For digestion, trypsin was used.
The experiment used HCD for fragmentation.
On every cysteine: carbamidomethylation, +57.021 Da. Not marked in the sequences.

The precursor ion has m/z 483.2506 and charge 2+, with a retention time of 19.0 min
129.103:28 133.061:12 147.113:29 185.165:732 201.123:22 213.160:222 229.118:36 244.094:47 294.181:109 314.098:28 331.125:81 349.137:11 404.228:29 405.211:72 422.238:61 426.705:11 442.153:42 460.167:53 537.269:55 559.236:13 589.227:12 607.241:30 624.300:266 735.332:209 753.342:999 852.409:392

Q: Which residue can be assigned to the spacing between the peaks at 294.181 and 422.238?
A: gap=128.057; residue=glutamine (Q); residue mass=128.059

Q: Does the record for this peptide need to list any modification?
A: No modifications to list.

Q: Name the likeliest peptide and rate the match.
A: IVESDQFK
Probability correct: 0.99

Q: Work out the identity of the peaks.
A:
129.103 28 y1-H2O+
133.061 12 ?
147.113 29 y1+
185.165 732 a2+
201.123 22 internal VE-CO
213.160 222 b2+
229.118 36 internal VE
244.094 47 internal DQ
294.181 109 y2+
314.098 28 ?
331.125 81 internal SDQ
349.137 11 ?
404.228 29 y3-H2O+
405.211 72 y3-NH3+
422.238 61 y3+
426.705 11 y7++
442.153 42 ?
460.167 53 internal ESDQ
537.269 55 y4+
559.236 13 ?
589.227 12 ?
607.241 30 ?
624.300 266 y5+
735.332 209 y6-H2O+
753.342 999 y6+
852.409 392 y7+

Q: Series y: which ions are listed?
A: y1, y2, y3, y4, y5, y6 and y7.

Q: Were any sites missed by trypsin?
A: No, none.

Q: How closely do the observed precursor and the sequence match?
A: Error +0.1 ppm vs. calculated m/z 483.2506.